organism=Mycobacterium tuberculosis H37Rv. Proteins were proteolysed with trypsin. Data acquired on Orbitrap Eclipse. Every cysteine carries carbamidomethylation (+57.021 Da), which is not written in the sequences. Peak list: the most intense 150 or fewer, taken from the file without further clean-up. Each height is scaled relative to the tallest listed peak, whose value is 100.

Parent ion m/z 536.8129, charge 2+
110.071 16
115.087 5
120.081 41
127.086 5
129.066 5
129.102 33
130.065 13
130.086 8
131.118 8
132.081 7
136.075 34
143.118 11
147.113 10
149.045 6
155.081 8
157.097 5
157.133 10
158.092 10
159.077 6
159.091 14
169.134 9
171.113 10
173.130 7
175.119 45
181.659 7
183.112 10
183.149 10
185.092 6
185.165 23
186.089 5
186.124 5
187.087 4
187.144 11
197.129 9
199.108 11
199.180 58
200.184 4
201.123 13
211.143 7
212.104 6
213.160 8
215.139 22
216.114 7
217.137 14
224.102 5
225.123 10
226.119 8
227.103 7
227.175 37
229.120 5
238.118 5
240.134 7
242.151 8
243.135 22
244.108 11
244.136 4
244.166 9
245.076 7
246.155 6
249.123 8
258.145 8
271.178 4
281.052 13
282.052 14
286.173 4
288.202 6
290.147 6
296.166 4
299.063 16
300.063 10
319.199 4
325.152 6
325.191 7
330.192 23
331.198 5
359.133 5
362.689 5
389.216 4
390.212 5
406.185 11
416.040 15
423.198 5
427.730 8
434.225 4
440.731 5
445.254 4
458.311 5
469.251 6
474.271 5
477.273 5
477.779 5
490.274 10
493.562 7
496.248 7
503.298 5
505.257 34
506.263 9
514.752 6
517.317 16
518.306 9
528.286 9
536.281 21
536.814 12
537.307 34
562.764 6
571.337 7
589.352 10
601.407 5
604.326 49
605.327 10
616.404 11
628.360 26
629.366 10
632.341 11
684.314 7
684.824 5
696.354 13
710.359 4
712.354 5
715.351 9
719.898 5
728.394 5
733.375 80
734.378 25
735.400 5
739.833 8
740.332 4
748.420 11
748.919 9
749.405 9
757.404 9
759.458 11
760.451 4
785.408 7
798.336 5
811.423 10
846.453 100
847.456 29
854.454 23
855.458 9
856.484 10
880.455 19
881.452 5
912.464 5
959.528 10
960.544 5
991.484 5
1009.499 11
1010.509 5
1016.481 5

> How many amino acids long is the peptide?
It contains 9 residues.

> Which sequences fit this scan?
{"LLLEVVCAR": 0.99}

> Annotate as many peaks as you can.
- 158.092: y1-NH3
- 175.119: y1
- 199.180: a2
- 200.184: a2 isotope
- 227.175: b2
- 246.155: y2
- 406.185: y3
- 505.257: y4
- 506.263: y4 isotope
- 536.814: p 2+
- 604.326: y5
- 605.327: y5 isotope
- 715.351: y6-H2O
- 733.375: y6
- 734.378: y6 isotope
- 846.453: y7
- 847.456: y7 isotope
- 959.528: y8
Further peaks fit a co-eluting peptide: IVTPSPGTPEGPWLR/3 at m/z 536.29, with b2 213.160, y2 288.202, y4 571.337, y5 628.360, y6 757.404, y7 854.454